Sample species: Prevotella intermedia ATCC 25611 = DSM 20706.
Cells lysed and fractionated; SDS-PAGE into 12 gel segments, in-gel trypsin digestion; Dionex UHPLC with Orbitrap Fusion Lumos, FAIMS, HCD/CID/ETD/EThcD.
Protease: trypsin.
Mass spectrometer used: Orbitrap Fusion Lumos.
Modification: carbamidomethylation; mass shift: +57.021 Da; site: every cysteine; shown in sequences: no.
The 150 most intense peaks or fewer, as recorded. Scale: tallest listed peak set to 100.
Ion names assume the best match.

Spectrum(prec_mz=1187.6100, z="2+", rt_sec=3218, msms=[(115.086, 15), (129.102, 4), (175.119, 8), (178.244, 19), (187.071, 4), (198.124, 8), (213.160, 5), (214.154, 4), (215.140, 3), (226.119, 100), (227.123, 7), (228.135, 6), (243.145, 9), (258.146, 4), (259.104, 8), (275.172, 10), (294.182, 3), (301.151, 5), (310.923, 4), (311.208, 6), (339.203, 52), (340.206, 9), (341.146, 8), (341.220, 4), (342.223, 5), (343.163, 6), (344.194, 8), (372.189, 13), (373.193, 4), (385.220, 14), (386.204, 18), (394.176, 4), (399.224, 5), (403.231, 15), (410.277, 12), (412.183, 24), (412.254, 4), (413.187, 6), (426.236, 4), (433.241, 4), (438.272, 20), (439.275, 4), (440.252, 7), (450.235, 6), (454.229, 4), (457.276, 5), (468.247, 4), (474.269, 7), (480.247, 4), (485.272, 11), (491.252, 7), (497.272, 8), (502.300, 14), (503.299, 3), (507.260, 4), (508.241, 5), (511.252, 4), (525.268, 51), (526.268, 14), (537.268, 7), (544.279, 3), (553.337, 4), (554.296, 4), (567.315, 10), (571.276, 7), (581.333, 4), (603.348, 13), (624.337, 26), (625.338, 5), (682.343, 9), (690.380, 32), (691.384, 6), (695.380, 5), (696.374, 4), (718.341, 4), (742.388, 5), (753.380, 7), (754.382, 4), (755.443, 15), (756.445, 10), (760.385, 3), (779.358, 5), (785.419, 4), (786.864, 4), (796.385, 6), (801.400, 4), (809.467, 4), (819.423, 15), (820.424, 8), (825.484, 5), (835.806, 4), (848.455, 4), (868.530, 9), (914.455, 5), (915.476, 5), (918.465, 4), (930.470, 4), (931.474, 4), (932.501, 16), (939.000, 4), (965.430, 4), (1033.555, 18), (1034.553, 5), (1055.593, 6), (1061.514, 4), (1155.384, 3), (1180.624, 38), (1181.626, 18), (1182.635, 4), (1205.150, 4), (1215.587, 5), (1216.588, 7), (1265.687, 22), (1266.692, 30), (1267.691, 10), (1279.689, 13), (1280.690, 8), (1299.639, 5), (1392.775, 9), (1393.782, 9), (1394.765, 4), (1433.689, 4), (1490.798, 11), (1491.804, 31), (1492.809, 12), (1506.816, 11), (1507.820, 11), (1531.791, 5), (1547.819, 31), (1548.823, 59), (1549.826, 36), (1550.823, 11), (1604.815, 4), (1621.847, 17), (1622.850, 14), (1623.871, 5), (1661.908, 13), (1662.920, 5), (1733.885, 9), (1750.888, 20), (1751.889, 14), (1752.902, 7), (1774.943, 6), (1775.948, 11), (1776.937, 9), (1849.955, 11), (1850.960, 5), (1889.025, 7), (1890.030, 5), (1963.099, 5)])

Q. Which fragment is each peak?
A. y2 = 275.172 | y3 = 403.231 | y4 = 502.300 | y5 = 603.348 | y6 = 690.380 | y7 = 819.423 | y8 = 932.501 | y9 = 1033.555 | y10 = 1180.624 | y11 = 1279.689 | y12 = 1392.775 | y13 = 1506.816 | y14 = 1621.847 | y15 = 1750.888 | y16 = 1849.955 | b2 = 187.071 | b4 = 412.183 | b5 = 525.268 | b6 = 624.337 | b7 = 753.380 | y1-18 = 129.102 | y2-17 = 258.146 | y3-18 = 385.220 | y3-17 = 386.204 | y4-17 = 485.272 | y8-17 = 915.476 | y14-17 = 1604.815 | b4-18 = 394.176 | b5-18 = 507.260 | b5-17 = 508.241 | b9-17 = 965.430 | a5 = 497.272 | internal-PQL = 339.203 | internal-DPQ = 341.146 | internal-QLV = 341.220 | internal-DNL = 343.163 | internal-PQLV = 438.272 | internal-DPQL = 454.229 | internal-FTLE = 491.252 | internal-PQLVE = 567.315 | internal-PQLVED = 682.343 | internal-PQL isotope = 340.206 | b4 isotope = 413.187 | internal-PQLV isotope = 439.275 | y4 isotope = 503.299 | b5 isotope = 526.268 | b6 isotope = 625.338 | y6 isotope = 691.384 | b7 isotope = 754.382 | y7 isotope = 820.424 | y9 isotope = 1034.553 | y10 isotope = 1181.626 | y10 2nd isotope = 1182.635 | y11 isotope = 1280.690 | y12 isotope = 1393.782 | y13 isotope = 1507.820 | y14 isotope = 1622.850 | y15 isotope = 1751.889 | y15 2nd isotope = 1752.902 | y16 isotope = 1850.960

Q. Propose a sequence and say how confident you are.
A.
* ADPQLVEDNLVFTLESTVQQK | 99%
Probable co-eluting peptide: GSNLLLNIGPQPNGELPALALDR (2+), giving y1 = 175.119 | b3 = 259.104 | b4 = 372.189 | y4 = 474.269 | y7 = 755.443 | b8 = 825.484 | y8 = 868.530 | y12 = 1265.687 | y14 = 1490.798 | y15 = 1547.819 | y17 = 1774.943